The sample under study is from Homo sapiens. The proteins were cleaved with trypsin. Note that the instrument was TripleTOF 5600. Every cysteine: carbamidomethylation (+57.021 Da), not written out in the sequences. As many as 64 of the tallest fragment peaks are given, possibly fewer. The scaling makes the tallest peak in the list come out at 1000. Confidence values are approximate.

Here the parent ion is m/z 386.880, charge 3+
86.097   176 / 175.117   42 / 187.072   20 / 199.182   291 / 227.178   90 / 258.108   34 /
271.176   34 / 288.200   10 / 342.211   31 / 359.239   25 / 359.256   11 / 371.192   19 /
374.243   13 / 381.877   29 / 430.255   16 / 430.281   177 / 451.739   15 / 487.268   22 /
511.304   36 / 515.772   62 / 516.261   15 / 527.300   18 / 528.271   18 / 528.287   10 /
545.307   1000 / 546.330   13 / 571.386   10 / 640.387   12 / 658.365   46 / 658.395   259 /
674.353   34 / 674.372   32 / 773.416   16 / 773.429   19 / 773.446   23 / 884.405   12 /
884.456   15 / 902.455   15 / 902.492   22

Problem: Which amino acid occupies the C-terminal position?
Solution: It is lysine (K).

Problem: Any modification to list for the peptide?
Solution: No reportable modification.

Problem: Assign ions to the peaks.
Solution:
- y4, 545.307
- y5, 658.395
- L/I immonium, 86.097
- y8++, 515.772
- internal-QE, 258.108
- y6, 773.429
- y4-H2O, 527.300
- y7, 902.455
- b7, 884.456
- y7++, 451.739
- y4-NH3, 528.287

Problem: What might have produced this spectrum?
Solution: KQEDLRNQK, probability 0.90

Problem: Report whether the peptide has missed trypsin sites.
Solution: 2: after K1 and R6.

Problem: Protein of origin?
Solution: Protein phosphatase 1 regulatory subunit 12C (PPP1R12C, Q9BZL4), residues 314 to 322.

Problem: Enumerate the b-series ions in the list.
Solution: b7.

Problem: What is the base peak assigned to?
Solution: The ion at m/z 545.307 is y4, corresponding to the last 4 residues (RNQK), charge 1+.